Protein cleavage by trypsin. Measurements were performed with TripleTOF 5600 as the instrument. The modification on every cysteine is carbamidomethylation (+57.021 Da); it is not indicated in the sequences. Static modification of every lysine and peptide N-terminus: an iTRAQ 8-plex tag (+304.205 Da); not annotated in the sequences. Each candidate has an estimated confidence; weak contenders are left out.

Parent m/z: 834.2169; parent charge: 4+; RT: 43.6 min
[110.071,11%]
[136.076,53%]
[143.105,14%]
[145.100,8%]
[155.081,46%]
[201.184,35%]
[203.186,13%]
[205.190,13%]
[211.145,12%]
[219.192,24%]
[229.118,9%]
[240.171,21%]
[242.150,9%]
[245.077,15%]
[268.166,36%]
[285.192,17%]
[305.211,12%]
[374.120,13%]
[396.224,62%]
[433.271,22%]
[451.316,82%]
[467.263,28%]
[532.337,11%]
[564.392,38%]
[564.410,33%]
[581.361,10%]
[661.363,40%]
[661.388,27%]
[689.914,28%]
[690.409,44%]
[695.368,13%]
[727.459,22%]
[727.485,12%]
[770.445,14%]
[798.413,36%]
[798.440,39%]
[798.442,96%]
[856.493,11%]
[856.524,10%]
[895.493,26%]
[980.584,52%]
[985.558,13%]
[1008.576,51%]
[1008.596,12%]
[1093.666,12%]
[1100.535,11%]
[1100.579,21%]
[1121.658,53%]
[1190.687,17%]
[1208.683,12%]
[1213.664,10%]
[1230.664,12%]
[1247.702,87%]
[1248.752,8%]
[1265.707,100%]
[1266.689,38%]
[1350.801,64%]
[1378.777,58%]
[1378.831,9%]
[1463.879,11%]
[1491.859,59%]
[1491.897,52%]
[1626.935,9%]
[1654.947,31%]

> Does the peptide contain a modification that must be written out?
Nope.

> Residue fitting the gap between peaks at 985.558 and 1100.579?
The spacing comes out at 115.021. That corresponds to aspartate (D), residue mass 115.027.

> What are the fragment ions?
y1: 451.316
y2: 564.410
y3: 727.459
y4: 856.493
y5: 985.558
y6: 1100.579
y7: 1213.664
b1: 433.271
b2: 532.337
b3: 661.388
b4: 798.442
b5: 895.493
b6: 1008.576
b7: 1121.658
b8: 1208.683
b9: 1265.707
b10: 1378.777
b10^2: 689.914
b11: 1491.897
b12: 1654.947
y8-H2O: 1266.689
b8-H2O: 1190.687
b9-H2O: 1247.702
b20-H2O^2: 1230.664
a4: 770.445
a6: 980.584
a7: 1093.666
a10: 1350.801
a11: 1463.879
int. PG: 155.081
int. PL: 211.145
int. VE: 229.118
int. LQ: 242.150
int. DE: 245.077
int. PGL: 268.166
int. DEE: 374.120
int. PGLQ: 396.224
int. PGLQA: 467.263
imm(H): 110.071
imm(Y): 136.076
tag ion: 305.211

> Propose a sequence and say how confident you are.
QVEHPLLSGLLYPGLQALDEEYLK
Match confidence: 0.99

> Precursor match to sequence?
By calculation the m/z is 834.2193, which means an error of -2.9 ppm.

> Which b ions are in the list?
b1, b2, b3, b4, b5, b6, b7, b8, b9, b10, b11 and b12.

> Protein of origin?
Tyrosine--tRNA ligase (YARS1, A0ABI8AN20), residues 191 to 214.

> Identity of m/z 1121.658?
m/z 1121.658: b7, the first 7 residues (QVEHPLL), charge 1+.